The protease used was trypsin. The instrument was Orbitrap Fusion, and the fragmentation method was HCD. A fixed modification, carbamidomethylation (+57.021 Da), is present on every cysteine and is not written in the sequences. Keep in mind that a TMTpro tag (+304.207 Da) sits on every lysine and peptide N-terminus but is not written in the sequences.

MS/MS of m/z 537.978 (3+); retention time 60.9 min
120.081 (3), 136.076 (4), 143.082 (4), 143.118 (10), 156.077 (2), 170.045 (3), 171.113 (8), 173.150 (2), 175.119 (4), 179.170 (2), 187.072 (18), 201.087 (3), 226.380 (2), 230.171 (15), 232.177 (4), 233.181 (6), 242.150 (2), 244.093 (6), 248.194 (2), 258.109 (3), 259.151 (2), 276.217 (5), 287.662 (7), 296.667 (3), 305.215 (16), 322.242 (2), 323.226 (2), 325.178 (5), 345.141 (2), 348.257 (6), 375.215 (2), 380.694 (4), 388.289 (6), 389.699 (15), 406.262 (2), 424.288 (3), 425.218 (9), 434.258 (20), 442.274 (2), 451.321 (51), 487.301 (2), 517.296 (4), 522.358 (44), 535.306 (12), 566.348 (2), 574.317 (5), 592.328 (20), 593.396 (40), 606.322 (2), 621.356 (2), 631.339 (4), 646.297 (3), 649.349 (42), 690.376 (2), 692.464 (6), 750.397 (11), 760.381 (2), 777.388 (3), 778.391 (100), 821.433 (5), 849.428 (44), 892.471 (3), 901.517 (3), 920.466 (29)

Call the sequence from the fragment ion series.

Charge 3+ and m/z 537.978 put the neutral mass of the precursor at 1610.912 Da.

Beginning at water plus a proton (19.018), read the y ions from the C-terminus:
y1 451.321: +432.303 = K(+304.21)
y2 522.358: +71.037 = A
y3 593.396: +71.038 = A
y4 692.464: +99.068 = V
Whole peptide (MH+) minus the last y ion: 919.46 = an open gap

b-ion series, N-terminus onward, starting at 1.007 (a proton):
b1 434.258: +433.251 = E with the terminal +304.21
b2 535.306: +101.048 = T
b3 592.328: +57.022 = G
b4 649.349: +57.021 = G
b5 778.391: +129.042 = E
b6 849.428: +71.037 = A
b7 920.466: +71.038 = A

ETGGEAAVAAK is the matched peptide, and its calculated mass is 1610.912 Da.

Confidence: high, 99%
Matched peaks: 143.08 AA internal | 143.12 AV-28 internal | 171.11 AV internal | 187.07 GE internal | 201.09 EA internal | 242.15 AAV internal | 244.09 GGE internal | 258.11 GEA internal | 305.22 cleaved tag | 345.14 TGGE internal | 406.26 a1 | 434.26 b1 | 451.32 y1 | 517.30 b2-18 | 522.36 y2 | 535.31 b2 | 574.32 b3-18 | 592.33 b3 | 593.40 y3 | 621.36 a4 | 631.34 b4-18 | 649.35 b4 | 692.46 y4 | 750.40 a5 | 760.38 b5-18 | 778.39 b5 | 821.43 a6 | 849.43 b6 | 892.47 a7 | 920.47 b7